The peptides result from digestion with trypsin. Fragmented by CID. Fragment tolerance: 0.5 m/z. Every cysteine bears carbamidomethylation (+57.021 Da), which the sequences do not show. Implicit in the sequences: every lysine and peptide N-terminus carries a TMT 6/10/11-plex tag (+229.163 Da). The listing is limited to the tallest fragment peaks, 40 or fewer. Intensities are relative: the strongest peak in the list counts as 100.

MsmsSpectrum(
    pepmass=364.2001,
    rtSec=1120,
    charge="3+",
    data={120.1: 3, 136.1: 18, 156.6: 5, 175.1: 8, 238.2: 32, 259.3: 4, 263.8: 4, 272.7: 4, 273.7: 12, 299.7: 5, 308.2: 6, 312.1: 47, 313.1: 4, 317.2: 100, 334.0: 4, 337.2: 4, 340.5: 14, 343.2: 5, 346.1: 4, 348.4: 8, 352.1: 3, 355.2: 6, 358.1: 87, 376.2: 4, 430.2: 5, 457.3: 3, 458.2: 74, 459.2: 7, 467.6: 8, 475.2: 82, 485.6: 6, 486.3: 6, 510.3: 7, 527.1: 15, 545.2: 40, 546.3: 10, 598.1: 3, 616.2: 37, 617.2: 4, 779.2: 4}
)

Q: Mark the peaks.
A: 136.1 (immonium Y), 156.6 (y2++), 175.1 (y1), 238.2 (y3++), 273.7 (y4++), 299.7 (b4-H2O++), 312.1 (y2), 317.2 (y5++), 343.2 (b1), 358.1 (precursor-H2O+++), 430.2 (a2), 457.3 (y3-H2O), 458.2 (b2), 459.2 (b2 13C), 475.2 (y3), 527.1 (b3-H2O), 545.2 (b3)

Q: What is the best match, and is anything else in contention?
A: IDSAYHR
Match confidence: 99%

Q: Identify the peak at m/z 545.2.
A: Ion: b3. m/z: 545.2. Corresponds to the first 3 residues (IDS), charge 1+.

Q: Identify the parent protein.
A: tRNA methyltransferase 10 homolog C (Trmt10c, Q3UFY8), residues 245 to 251.

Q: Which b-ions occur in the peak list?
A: b1, b2 and b3.